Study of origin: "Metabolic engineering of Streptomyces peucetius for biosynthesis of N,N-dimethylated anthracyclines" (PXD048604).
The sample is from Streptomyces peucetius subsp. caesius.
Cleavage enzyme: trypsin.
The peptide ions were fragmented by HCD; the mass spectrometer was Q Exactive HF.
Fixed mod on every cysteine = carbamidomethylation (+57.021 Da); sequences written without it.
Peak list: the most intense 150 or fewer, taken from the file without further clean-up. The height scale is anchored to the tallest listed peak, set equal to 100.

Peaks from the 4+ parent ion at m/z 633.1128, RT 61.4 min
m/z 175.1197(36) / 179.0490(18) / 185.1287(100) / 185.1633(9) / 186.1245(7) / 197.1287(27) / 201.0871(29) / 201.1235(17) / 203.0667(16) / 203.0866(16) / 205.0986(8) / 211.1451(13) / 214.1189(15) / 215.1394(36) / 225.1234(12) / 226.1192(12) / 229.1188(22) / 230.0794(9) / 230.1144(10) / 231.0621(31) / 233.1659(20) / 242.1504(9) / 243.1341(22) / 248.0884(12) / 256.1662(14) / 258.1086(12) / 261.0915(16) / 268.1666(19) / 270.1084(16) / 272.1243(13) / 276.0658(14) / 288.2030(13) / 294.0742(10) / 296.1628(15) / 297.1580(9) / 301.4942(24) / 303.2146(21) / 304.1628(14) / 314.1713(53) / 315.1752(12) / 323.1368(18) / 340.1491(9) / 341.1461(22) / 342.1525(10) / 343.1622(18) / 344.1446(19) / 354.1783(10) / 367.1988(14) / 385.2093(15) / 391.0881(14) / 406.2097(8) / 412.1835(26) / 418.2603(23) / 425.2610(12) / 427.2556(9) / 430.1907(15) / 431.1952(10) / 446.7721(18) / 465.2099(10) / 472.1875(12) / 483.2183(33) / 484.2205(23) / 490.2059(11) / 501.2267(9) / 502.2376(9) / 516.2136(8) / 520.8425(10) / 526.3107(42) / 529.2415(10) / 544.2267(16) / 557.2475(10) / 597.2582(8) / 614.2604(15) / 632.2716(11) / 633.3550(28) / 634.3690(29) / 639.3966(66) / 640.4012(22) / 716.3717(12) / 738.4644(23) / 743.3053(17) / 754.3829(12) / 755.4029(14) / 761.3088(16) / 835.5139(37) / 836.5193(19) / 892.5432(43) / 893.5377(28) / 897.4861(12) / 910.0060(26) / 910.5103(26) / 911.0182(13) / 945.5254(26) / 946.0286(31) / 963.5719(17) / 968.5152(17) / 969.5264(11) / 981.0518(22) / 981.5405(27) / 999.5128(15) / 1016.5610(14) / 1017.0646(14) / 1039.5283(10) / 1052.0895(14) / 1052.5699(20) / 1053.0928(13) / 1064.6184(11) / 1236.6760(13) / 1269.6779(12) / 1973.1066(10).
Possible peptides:
  LAELAAAAGEDRLLATAGPVLTHLR | 99%
Monoisotopic mass: 2528.4075 Da; Precursor mass error: +5.8 ppm; Backbone bonds with an ion: 17 of 24; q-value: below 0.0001; Protein's organism: Streptomyces peucetius; Order not fixed by the main ion series: L1-A2, G9-A15
Assignments: 185.13 b2, 639.40 y5, 314.17 b3, 892.54 y8, 526.31 y4, 835.51 y7, 175.12 y1, 946.03 y18^2+ isotope, 910.51 y17^2+ isotope, 910.01 y17^2+, 945.53 y18^2+, 418.26 y7^2+, 738.46 y6, 981.05 y19^2+, 640.40 y5 isotope, 836.52 y7 isotope, 446.77 y8^2+, 963.57 y9, 296.16 b3-H2O, 214.12 int(AAA), 385.21 int(AELA), 1017.06 y20^2+ isotope, 1052.09 y21^2+, 1016.56 y20^2+, 256.17 int(LAA), 288.20 y2, 911.02 y17^2+ 2nd isotope, 258.11 int(AGE), 226.12 int(AGP), 315.18 b3 isotope, 425.26 y3, 1064.62 y10, 230.11 int(TAG), 427.26 b4